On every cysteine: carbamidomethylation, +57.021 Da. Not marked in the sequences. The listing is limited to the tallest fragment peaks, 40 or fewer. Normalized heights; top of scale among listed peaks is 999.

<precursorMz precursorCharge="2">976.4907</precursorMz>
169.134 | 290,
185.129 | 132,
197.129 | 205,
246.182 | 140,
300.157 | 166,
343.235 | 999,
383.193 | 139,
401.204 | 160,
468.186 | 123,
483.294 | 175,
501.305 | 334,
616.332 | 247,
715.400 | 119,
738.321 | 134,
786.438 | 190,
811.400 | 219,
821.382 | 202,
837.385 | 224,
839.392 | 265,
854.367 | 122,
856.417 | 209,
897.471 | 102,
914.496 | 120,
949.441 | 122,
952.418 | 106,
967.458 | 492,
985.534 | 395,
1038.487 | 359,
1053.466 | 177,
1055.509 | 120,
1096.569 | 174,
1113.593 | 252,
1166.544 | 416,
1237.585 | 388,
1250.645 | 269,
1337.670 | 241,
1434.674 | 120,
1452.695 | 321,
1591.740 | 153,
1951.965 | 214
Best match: IADTVDSHQAQAVDGTPVK
Posterior probability: 0.99
Not ruled out: none in contention
Modified residues: none; Formula: C82H134N24O31; Intensity explained: 81%; Bonds covered: 13 of 18; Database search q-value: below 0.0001; Protein: Hemocyanin/hexamerin middle domain-containing protein (g.21749, A0A1B6FNL6); Precursor neutral mass: 1950.967 Da
Assigned peaks: 343.235 -> y3 | 967.458 -> b9 | 1166.544 -> b11 | 985.534 -> y10 | 1237.585 -> b12 | 1038.487 -> b10 | 501.305 -> y5 | 169.134 -> internal PV-CO | 1250.645 -> y12 | 839.392 -> b8 | 1113.593 -> y11 | 616.332 -> y6 | 811.400 -> a8 | 1951.965 -> parent | 197.129 -> internal PV | 821.382 -> b8-H2O | 786.438 -> y8 | 483.294 -> y5-H2O | 1096.569 -> y11-NH3 | 300.157 -> b3 | 401.204 -> b4 | 1591.740 -> b16-H2O | 246.182 -> y2 | 383.193 -> b4-H2O | 185.129 -> b2 | 468.186 -> internal DSHQ | 949.441 -> b9-H2O | 914.496 -> y9 | 715.400 -> y7 | 897.471 -> y9-NH3

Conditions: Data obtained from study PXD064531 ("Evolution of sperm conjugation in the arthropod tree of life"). Recorded for this sample: organism: Cuerna striata; material: spermatostyles (pooled from several males); extract: SDS-PAGE gel slice, in-gel tryptic digest; fraction: gel slice 2. Proteolysis was carried out with trypsin. The mass spectrometer used for acquisition was Orbitrap Fusion Lumos.